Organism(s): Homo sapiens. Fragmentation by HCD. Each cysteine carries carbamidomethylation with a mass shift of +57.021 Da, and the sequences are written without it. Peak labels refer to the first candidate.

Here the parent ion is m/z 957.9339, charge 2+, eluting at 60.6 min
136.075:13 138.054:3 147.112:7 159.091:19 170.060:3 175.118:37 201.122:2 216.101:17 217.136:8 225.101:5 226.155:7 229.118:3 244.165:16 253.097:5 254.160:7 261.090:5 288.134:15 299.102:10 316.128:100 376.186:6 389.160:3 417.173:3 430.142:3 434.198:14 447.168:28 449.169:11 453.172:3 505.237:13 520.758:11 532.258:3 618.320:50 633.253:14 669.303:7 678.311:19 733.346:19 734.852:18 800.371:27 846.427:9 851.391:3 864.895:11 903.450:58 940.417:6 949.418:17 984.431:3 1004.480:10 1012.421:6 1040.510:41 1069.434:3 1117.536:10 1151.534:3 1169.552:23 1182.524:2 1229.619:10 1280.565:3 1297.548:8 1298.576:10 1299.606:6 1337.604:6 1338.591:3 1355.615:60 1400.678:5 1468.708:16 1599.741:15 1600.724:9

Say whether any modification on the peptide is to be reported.
None.

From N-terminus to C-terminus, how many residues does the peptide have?
It has 17 residues.

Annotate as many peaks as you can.
159.091,imm(W)
175.118,y1
201.122,int ID-CO
229.118,int ID
261.090,int EM
288.134,a2
316.128,b2
417.173,y4-NH3
434.198,y4
447.168,b3
453.172,int GEEH
505.237,y5
520.758,y10^2
618.320,y6
669.303,y13-H2O^2
678.311,y13^2
733.346,y7
734.852,y14^2
800.371,y15^2
846.427,y8
864.895,y16^2
903.450,y9
949.418,precursor-NH3^2
1012.421,b8
1040.510,y10
1069.434,b9
1151.534,y11-H2O
1169.552,y11
1182.524,b10
1297.548,b11
1337.604,y13-H2O
1338.591,y13-NH3
1355.615,y13
1468.708,y14
1599.741,y15

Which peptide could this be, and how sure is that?
WEMIGEEHGIDLAGSDR (very high)

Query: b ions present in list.
b2, b3, b8, b9, b10 and b11.

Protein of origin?
Tubulin beta-1 chain (TUBB1, Q9H4B7), residues 21 to 37.

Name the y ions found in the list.
y1, y4, y5, y6, y7, y8, y9, y10, y11, y13, y14, y15 and y16.